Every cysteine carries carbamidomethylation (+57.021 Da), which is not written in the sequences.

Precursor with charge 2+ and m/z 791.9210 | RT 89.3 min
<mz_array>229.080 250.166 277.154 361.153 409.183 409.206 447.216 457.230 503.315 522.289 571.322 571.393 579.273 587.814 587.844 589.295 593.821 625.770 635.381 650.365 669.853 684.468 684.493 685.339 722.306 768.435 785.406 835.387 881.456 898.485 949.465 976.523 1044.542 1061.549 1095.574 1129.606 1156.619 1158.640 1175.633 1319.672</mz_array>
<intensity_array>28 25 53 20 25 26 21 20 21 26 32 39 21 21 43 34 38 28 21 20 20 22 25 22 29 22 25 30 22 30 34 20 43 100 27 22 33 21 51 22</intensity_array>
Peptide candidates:
1. LYNTLDDLLLYIN (moderate)
Precursor neutral mass: 1581.827 Da
Labelled peaks:
| m/z | ion |
|---|---|
| 409.206 | y3 |
| 522.289 | y4 |
| 635.381 | y5 |
| 277.154 | b2 |
| 835.387 | b7 |
| 1061.549 | b9 |
| 1156.619 | b10-H2O |
| 1319.672 | b11-H2O |
| 457.230 | LDDL internal |

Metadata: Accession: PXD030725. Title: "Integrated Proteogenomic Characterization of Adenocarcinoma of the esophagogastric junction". This sample is of Homo sapiens origin. Experimental condition: material: esophagogastric junction tissue. Digested with trypsin. Mass spectrometer: autoflex.